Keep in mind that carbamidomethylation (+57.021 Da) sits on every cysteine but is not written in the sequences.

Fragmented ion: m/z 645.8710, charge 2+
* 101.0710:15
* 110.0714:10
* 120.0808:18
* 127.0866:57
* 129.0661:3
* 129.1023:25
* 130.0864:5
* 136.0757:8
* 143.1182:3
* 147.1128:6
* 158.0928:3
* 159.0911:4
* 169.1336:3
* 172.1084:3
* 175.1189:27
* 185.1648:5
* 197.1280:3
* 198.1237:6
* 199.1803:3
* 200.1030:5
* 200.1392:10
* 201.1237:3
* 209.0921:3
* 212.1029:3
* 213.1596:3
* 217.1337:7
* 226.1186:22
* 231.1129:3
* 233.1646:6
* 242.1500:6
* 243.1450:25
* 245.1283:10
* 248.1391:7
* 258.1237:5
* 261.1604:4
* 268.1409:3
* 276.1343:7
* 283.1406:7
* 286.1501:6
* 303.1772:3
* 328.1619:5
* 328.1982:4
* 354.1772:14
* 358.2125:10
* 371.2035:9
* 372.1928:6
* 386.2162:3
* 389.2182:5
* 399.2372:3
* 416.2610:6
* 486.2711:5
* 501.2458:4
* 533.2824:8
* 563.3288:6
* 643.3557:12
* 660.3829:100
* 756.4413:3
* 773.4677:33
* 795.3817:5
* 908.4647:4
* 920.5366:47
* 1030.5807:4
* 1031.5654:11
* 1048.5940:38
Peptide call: [Carbamyl]-AKQFLPFLQR
Confidence in the match: 0.99
Mods: carbamylation on the N-terminus; Elemental formula: C61H95N17O14; Theoretical neutral mass: 1289.7244 Da; Intensity explained: 68%; Backbone bonds with an ion: 8 of 9; Protein: Staphylococcal nuclease domain-containing protein 1 (SND1, Q7KZF4); Species: Homo sapiens; Neutral mass: 1289.727 Da; Residues whose order the peaks leave open: A1-K2
What each peak is: 101.07 (imm. Q), 120.08 (imm. F), 158.09 (y1-NH3), 175.12 (y1), 217.13 (internal PF-CO), 226.12 (b2-NH3), 233.16 (internal FL-CO), 242.15 (internal LQ), 243.15 (b2), 245.13 (internal PF), 248.14 (internal QF-CO), 261.16 (internal FL), 276.13 (internal QF), 286.15 (y2-NH3), 303.18 (y2), 354.18 (b3-NH3), 358.21 (internal FLP), 371.20 (b3), 389.22 (internal QFL), 399.24 (y3-NH3), 416.26 (y3), 486.27 (b8-NH3^2+), 501.25 (b4-NH3), 563.33 (y4), 643.36 (y5-NH3), 660.38 (y5), 756.44 (y6-NH3), 773.47 (y6), 920.54 (y7), 1031.57 (y8-NH3), 1048.59 (y8)

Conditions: Organism(s): Homo sapiens. Sample conditions: clinical group: histologically normal; time: adult; material: CD4+ T cells; extract: SDS-PAGE gel protein fractionation; method: gel fractionation, LTQ Orbitrap Velos; fraction: 30. Cleavage enzyme: trypsin. For these spectra the fragmentation method was HCD.